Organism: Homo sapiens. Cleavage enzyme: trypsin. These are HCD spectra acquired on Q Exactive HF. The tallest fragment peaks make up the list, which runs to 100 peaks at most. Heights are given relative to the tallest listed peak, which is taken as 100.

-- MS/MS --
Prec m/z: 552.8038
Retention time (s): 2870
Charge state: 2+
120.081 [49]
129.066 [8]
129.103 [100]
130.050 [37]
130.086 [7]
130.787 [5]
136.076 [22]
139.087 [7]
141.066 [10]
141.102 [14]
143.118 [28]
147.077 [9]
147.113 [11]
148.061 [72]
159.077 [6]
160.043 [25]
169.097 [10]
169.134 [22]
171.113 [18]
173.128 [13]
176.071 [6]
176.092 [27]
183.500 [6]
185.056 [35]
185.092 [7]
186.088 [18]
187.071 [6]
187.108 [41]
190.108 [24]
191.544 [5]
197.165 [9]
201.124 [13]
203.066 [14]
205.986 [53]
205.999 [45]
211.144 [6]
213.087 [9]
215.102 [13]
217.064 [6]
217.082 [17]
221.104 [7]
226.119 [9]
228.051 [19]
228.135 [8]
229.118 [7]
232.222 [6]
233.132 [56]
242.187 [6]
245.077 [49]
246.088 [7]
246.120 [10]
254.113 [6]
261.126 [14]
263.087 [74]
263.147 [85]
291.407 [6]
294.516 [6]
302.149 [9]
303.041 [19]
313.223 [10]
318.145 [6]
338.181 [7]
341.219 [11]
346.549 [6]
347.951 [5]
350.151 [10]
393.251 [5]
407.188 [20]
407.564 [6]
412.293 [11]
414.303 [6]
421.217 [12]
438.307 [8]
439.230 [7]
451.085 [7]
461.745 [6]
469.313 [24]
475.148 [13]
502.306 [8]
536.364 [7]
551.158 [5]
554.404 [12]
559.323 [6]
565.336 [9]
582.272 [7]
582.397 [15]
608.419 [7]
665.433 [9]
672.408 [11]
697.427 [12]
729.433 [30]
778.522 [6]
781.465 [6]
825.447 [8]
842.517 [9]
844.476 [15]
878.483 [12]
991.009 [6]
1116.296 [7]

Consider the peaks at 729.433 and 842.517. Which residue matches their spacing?
The peaks are 113.084 apart, matching leucine or isoleucine (L/I) with residue mass 113.084.

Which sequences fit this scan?
M[Oxidation]IKLGLGIDE
Conf.: 99%
Competing matches: none

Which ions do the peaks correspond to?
[(148.061, "y1"), (263.087, "y2"), (844.476, "y8"), (261.126, "b2"), (502.306, "b4"), (559.323, "b5"), (672.408, "b6"), (729.433, "b7"), (842.517, "b8"), (130.050, "y1-H2O"), (245.077, "y2-H2O"), (438.307, "b4-CH4SO"), (665.433, "b7-CH4SO"), (778.522, "b8-CH4SO"), (233.132, "a2"), (228.135, "internal GLG"), (341.219, "internal LGLG"), (412.293, "internal IKLG")]